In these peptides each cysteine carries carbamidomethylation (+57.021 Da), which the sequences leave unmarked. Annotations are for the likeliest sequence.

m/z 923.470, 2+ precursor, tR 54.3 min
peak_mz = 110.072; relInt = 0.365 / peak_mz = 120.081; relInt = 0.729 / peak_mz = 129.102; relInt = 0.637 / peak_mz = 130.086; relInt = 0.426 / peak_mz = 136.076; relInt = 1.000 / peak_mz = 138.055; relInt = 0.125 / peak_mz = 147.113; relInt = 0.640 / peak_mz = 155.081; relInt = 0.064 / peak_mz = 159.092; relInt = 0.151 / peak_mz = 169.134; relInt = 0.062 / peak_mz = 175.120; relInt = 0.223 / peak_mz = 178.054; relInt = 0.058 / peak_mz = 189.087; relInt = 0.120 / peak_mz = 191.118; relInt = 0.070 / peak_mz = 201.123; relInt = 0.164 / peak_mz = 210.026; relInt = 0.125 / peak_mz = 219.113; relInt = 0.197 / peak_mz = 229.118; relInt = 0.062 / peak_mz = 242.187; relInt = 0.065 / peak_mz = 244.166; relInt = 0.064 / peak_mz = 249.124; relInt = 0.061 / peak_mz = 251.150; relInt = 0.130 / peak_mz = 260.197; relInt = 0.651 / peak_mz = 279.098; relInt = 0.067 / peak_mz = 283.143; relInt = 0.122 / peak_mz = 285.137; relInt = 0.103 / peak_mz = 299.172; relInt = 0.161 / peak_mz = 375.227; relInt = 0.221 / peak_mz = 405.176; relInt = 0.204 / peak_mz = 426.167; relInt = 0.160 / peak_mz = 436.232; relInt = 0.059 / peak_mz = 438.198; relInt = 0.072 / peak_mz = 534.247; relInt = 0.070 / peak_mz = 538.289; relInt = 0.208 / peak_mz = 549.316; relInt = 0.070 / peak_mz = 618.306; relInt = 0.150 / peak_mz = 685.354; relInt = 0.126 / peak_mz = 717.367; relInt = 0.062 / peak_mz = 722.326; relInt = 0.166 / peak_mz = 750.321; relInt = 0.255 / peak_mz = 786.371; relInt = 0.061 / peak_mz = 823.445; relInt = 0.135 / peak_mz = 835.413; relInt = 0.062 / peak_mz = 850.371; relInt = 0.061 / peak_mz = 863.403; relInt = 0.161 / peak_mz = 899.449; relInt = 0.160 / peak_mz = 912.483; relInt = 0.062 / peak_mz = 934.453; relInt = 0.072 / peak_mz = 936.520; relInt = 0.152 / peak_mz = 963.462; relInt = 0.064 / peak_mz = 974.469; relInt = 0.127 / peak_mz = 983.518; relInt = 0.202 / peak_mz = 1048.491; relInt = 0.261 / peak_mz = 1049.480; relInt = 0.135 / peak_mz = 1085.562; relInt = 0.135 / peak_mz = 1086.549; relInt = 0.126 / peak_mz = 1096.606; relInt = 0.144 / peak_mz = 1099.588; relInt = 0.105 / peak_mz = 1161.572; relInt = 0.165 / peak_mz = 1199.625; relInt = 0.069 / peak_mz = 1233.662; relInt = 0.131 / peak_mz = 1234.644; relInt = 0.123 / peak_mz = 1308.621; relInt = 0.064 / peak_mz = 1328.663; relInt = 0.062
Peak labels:
| m/z | ion |
|---|---|
| 147.113 | y1 +K |
| 260.197 | y2 +L |
| 375.227 | y3 +D |
| 538.289 | y4 +Y |
| 685.354 | y5 +F |
| 912.483 | y7 +NI |
| 983.518 | y8 +A |
| 1096.606 | y9 +L |
| 1233.662 | y10 +H |
| 189.087 | b2 +TS |
| 750.321 | b7 |
| 863.403 | b8 +L |
| 934.453 | b9 +A |
| 1048.491 | b10 +N |
| 1161.572 | b11 +I |
| 1308.621 | b12 +F |
| 129.102 | y1-H2O |
| 130.086 | y1-NH3 |
| 242.187 | y2-H2O |
| 722.326 | a7 |
| 835.413 | a8 |
| 201.123 | int. DL-CO |
| 229.118 | int. DL |
| 251.150 | int. HL |
| 279.098 | int. YD |
| 285.137 | int. FH |
| 299.172 | int. LAN |
| 426.167 | int. FYD |
| 436.232 | int. HLAN |
| 110.072 | immonium H |
| 120.081 | immonium F |
| 136.076 | immonium Y |
Top candidate: TSGGYFHLANIFYDLK [0.90]
Elemental formula: C88H124N20O24
Matched intensity: 69%
Backbone bonds with an ion: 11 of 15
Protein match: Zinc finger MYND domain-containing protein 12 (ZMYND12, Q9H0C1)
Organism: Homo sapiens

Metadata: Sample origin: Homo sapiens. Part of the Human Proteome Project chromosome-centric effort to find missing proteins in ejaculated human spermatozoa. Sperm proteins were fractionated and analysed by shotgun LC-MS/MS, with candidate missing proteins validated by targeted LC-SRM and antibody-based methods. Conditions of this sample: material: ejaculated spermatozoa. Proteolysis: trypsin. Ion dissociation was performed by HCD.